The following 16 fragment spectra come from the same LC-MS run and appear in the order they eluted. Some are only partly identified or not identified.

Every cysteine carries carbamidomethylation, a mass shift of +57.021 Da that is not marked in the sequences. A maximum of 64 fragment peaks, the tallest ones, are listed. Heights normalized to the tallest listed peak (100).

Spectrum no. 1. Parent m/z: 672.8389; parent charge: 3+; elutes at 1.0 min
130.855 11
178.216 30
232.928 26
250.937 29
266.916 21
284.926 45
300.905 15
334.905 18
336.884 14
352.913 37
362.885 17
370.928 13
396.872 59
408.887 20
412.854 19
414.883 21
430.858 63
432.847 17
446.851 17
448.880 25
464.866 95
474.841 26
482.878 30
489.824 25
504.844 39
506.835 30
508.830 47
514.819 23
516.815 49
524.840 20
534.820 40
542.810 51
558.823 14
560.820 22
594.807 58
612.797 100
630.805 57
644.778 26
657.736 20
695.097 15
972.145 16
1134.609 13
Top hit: unidentified
Neutral mass: 2015.495 Da

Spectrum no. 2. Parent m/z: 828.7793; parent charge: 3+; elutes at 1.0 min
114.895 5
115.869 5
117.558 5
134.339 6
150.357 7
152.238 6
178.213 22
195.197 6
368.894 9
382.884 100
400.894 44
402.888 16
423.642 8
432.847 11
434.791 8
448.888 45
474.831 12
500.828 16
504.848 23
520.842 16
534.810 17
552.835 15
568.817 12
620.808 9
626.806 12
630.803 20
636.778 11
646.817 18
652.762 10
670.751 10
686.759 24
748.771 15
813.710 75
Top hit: unidentified
Neutral mass: 2483.316 Da

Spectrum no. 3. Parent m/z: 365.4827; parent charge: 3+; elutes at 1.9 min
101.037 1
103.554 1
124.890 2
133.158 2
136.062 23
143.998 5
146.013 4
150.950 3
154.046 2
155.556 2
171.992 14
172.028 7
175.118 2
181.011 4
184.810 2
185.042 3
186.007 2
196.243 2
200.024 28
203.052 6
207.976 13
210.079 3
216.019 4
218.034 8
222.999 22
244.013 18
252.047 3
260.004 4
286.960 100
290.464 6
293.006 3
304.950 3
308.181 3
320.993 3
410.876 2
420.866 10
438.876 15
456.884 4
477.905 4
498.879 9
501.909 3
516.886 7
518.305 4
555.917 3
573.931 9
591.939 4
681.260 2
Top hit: no reliable match
Neutral mass: 1093.426 Da

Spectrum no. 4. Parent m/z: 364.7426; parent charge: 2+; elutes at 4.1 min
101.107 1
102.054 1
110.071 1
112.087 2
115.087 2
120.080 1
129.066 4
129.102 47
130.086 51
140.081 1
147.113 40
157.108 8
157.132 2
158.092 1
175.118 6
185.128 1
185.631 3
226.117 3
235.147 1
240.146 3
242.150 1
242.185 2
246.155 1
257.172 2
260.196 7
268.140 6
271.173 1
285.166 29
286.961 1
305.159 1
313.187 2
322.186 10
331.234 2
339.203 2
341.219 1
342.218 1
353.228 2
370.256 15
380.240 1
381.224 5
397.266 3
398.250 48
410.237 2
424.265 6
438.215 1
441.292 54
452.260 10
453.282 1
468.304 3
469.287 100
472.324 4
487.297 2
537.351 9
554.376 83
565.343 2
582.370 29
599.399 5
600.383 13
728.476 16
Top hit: no confident match
Neutral mass: 727.471 Da

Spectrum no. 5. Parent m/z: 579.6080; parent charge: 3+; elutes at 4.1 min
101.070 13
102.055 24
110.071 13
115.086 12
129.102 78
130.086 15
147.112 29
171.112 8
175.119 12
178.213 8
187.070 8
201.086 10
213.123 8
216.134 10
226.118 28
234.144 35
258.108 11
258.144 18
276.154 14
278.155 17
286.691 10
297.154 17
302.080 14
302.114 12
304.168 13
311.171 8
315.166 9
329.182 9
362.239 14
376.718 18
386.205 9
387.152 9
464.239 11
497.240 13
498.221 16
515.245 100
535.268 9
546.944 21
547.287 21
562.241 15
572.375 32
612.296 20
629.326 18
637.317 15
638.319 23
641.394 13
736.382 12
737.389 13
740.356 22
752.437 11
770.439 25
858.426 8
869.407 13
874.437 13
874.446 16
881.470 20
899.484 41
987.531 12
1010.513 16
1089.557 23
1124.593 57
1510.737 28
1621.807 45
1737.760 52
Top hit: unknown
Neutral mass: 1735.802 Da

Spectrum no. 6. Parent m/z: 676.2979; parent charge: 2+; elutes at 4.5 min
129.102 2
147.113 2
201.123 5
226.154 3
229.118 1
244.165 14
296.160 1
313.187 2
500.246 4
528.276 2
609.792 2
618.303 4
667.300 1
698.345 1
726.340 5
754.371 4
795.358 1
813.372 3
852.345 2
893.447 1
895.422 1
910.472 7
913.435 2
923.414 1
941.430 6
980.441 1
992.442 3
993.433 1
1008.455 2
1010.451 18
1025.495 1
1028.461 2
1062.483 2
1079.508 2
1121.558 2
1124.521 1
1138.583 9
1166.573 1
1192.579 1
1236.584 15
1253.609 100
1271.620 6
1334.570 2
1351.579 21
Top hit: unassigned
Neutral mass: 1350.581 Da

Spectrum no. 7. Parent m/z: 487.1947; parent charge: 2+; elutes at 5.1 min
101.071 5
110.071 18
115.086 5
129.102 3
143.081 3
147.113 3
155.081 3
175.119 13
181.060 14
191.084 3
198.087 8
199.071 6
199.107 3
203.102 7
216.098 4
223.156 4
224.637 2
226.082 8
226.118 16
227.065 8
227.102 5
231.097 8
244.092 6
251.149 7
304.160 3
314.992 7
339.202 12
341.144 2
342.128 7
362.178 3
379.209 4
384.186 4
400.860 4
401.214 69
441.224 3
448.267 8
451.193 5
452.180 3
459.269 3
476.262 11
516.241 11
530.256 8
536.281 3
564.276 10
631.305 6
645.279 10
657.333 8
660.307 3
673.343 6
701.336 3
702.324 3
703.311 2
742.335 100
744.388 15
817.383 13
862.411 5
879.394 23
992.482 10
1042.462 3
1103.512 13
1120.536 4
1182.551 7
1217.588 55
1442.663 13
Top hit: unknown
Neutral mass: 972.375 Da
Seems to contain ions of: QDPQLHPEDPER, charge 3, m/z 487.56; its peaks: 175.119 -> y1 | 244.092 -> b2 | 304.160 -> y2 | 341.144 -> b3 | 401.214 -> y3 | 516.241 -> y4 | 645.279 -> y5 | 742.335 -> y6 | 879.394 -> y7 | 992.482 -> y8 | 1120.536 -> y9 | 1217.588 -> y10

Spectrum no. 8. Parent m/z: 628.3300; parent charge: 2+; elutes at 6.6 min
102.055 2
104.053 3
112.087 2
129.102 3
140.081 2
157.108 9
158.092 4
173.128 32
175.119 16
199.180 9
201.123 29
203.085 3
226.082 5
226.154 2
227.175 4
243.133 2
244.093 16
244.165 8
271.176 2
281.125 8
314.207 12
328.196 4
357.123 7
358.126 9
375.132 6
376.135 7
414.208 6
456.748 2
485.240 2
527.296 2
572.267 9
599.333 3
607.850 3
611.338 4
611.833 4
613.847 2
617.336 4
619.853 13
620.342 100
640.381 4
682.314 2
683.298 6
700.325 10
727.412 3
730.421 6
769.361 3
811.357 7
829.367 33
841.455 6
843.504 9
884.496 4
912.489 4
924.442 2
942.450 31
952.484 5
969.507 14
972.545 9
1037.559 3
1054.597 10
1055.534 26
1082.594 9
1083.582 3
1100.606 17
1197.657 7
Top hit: no reliable match
Neutral mass: 1254.645 Da

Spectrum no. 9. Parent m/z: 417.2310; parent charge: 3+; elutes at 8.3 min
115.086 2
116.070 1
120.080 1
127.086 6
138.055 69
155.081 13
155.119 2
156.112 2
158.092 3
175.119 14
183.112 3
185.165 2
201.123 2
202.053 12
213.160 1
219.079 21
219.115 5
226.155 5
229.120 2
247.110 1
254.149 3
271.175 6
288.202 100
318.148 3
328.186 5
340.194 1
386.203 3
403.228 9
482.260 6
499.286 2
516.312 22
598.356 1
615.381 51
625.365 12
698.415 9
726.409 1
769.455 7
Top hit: no reliable match
Neutral mass: 1248.671 Da

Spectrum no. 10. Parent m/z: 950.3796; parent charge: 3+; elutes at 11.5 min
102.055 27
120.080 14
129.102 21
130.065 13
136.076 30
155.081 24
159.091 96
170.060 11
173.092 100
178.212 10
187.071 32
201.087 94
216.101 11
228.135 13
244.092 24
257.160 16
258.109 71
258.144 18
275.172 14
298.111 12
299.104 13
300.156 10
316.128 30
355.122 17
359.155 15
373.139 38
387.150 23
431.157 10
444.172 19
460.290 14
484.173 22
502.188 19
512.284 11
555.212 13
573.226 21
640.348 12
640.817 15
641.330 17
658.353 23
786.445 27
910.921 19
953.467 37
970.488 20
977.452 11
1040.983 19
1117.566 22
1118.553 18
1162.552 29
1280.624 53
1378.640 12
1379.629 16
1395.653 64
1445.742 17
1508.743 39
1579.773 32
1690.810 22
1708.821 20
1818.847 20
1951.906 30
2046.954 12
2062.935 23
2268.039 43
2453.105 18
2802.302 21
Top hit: not identified
Neutral mass: 2848.117 Da

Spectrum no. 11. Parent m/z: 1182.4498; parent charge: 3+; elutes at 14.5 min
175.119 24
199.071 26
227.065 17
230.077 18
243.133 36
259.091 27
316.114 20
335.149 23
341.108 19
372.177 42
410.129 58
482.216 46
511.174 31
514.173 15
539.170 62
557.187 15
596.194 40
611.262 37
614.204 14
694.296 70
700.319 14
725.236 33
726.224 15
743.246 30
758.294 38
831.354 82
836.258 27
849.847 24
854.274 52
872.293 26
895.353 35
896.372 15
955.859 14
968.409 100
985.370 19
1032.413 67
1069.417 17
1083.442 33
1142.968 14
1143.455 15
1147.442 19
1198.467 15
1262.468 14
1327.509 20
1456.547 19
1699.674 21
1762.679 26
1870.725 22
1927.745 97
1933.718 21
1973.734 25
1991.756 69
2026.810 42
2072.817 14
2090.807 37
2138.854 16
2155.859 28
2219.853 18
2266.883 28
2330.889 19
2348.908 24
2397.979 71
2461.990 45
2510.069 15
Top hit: none found
Neutral mass: 3544.328 Da

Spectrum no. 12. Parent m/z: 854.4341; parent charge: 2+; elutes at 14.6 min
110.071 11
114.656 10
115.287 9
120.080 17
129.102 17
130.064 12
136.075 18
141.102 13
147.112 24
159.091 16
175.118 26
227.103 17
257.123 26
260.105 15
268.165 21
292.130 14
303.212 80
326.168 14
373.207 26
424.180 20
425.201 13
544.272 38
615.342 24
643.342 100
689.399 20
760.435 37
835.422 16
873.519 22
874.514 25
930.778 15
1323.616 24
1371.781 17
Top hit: not identified
Neutral mass: 1706.854 Da

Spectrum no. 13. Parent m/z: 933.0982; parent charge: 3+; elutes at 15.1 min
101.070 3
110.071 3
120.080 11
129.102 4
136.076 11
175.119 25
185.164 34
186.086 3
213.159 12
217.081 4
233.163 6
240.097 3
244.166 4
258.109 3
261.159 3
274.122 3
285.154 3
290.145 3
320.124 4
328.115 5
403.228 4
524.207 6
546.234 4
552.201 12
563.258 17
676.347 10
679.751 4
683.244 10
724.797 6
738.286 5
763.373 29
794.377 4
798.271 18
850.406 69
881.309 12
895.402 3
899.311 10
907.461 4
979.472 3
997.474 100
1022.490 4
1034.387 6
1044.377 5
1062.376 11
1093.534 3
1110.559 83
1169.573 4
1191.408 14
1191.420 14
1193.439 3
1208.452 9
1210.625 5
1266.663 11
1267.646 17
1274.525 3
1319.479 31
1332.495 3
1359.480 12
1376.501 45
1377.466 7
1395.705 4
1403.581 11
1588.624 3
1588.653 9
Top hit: unknown
Neutral mass: 2796.273 Da

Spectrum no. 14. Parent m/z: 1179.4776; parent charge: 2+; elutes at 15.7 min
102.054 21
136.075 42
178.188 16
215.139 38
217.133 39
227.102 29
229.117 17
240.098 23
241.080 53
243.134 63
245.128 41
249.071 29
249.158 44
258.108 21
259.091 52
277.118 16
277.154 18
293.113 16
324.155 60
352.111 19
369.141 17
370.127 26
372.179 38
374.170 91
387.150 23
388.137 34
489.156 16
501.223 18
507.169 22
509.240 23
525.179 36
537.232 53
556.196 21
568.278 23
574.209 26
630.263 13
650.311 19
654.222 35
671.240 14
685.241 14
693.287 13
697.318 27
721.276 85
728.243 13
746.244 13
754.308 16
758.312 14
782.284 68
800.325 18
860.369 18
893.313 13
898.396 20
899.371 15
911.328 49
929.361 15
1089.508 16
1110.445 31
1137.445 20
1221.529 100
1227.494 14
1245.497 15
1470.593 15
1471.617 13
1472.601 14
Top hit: no reliable match
Neutral mass: 2356.941 Da

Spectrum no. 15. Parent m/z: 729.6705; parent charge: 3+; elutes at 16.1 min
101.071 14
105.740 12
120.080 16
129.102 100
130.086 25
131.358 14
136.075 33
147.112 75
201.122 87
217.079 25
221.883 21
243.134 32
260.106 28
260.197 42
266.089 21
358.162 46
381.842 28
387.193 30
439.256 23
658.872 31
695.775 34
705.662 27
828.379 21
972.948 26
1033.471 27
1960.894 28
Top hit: none found
Neutral mass: 2185.990 Da

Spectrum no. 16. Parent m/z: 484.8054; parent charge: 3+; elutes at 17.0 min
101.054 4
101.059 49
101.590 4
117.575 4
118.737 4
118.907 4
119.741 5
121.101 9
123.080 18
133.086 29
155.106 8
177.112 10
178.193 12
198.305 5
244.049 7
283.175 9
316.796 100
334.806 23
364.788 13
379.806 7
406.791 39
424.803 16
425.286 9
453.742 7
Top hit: unassigned
Neutral mass: 1451.394 Da

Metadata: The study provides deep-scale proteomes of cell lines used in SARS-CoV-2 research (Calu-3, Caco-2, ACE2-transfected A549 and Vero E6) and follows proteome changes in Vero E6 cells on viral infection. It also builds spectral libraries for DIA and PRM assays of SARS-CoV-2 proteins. Proteolysis: trypsin. Analysis was carried out on Orbitrap Fusion Lumos.